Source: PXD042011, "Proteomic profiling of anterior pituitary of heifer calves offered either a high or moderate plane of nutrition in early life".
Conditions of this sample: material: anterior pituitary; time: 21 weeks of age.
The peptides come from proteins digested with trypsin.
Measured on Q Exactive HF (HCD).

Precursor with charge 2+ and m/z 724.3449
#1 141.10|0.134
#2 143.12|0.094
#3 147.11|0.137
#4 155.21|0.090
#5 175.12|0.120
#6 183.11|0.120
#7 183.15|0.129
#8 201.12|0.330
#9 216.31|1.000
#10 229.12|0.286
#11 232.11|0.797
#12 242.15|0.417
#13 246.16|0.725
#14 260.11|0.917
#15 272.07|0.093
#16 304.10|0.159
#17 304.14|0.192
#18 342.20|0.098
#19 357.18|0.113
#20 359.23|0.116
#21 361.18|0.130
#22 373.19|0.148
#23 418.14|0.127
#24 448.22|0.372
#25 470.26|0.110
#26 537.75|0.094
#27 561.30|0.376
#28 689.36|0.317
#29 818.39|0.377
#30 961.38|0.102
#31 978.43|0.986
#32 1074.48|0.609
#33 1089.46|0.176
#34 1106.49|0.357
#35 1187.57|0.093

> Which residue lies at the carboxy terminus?
Arginine (R)

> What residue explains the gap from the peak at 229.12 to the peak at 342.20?
Gap 113.08: leucine or isoleucine (L/I), residue mass 113.08.

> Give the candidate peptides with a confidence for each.
LDIQC(+57.02)EQLSDAR
Estimated confidence: 0.99

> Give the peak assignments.
978.43: y8, 246.16: y2, 242.15: internal-IQ, 818.39: y7, 561.30: y5, 448.22: y4, 1106.49: y9, 201.12: a2, 689.36: y6, 229.12: b2, 1089.46: y9-NH3, 361.18: y3, 418.14: internal-QC(+57.02)E, 175.12: y1, 357.18: internal-DIQ, 470.26: b4, 342.20: b3

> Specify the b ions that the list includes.
b2, b3 and b4.

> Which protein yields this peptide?
Ribonuclease inhibitor (RNH1, A0AAA9SSX1), residues 77 to 88.

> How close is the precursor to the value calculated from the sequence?
The calculated value is m/z 724.3459, and the resulting error is -1.4 ppm.

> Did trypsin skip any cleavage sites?
No.